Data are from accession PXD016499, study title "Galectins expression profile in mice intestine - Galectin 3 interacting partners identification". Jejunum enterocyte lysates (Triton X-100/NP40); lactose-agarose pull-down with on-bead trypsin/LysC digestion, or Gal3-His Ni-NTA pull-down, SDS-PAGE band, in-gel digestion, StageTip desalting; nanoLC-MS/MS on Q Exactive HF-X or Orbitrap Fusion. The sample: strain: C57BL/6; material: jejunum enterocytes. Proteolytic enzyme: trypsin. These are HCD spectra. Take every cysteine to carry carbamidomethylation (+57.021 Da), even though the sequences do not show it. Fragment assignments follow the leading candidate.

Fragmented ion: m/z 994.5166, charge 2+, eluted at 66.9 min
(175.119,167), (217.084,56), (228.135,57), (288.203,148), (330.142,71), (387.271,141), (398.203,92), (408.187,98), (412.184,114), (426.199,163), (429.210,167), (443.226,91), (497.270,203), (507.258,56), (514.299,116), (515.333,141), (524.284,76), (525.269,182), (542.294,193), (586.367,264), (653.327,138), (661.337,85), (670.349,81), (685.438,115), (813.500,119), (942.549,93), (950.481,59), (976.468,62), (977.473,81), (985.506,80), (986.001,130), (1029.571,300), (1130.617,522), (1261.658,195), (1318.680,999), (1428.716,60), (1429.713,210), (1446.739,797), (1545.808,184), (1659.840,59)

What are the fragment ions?
y_1 +R 175.119
y_2 +L 288.203
y_3 +V 387.271
y_4 +Q 515.333
y_5 +A 586.367
y_6 +V 685.438
y_7 +Q 813.500
y_9 +SE 1029.571
y_10 +T 1130.617
y_11 +M 1261.658
y_12 +G 1318.680
y_13 +Q 1446.739
y_14 +V 1545.808
y_15 +N 1659.840
b_3 +IGG 228.135
b_5 +TN 443.226
b_6 +V 542.294
b_7 +Q 670.349
y_13-H2O 1428.716
y_13-NH3 1429.713
b_5-NH3 426.199
b_6-H2O 524.284
b_6-NH3 525.269
b_7-NH3 653.327
a_6 514.299
precursor-H2O^2 985.506
precursor-NH3^2 986.001
internal SE 217.084
internal GGTN 330.142

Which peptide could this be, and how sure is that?
1. IGGTNVQGMTSEQVAQVLR [high, 99%]

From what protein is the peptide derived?
InaD-like protein (Patj, Q63ZW7), residues 296 to 314.

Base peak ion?
The identity of the m/z 1318.680 peak is y_12: the last 12 residues (GMTSEQVAQVLR), charge 1+.